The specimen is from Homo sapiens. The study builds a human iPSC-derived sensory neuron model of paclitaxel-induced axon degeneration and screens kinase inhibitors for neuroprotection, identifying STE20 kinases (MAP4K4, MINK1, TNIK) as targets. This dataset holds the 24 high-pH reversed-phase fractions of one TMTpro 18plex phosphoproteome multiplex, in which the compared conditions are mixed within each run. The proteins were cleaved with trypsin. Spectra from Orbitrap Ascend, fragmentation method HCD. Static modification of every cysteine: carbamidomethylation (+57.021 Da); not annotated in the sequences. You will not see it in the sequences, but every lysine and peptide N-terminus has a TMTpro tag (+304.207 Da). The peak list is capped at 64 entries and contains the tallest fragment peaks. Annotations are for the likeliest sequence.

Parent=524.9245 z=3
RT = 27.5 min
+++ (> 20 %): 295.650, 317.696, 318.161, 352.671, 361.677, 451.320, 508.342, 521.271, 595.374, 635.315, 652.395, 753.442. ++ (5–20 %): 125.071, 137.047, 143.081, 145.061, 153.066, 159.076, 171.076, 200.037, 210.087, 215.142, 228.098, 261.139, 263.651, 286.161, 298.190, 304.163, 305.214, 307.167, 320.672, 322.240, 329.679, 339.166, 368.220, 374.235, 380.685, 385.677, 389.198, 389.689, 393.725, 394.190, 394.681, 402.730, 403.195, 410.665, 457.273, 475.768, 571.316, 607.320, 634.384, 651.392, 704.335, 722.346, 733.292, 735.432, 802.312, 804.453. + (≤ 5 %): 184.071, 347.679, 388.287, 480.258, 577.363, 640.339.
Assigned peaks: {"451.320": "y1", "508.342": "y2", "595.374": "y3", "298.190": "y3++", "652.395": "y4", "753.442": "y5", "733.292": "b3", "577.363": "y3-H2O", "634.384": "y4-H2O", "317.696": "y4-H2O++", "735.432": "y5-H2O", "368.220": "y5-H2O++", "521.271": "b2-H3PO4", "635.315": "b3-H3PO4", "722.346": "b4-H3PO4", "802.312": "b4-H2O", "145.061": "internal-GS", "159.076": "internal-TG", "305.214": "cleaved tag"}
ID: S(ph)M(ox)NSTGSGK (confident, 99%)
Mods: phosphorylation on S1 and oxidation on M2 | Precursor mass error: +0.3 ppm | Matched intensity: 53% | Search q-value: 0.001 | Protein match: Protein ITPRID2 (ITPRID2, P28290) | Protein positions: 153-161 | Taxon: Homo sapiens | Measured neutral mass: 1571.752 Da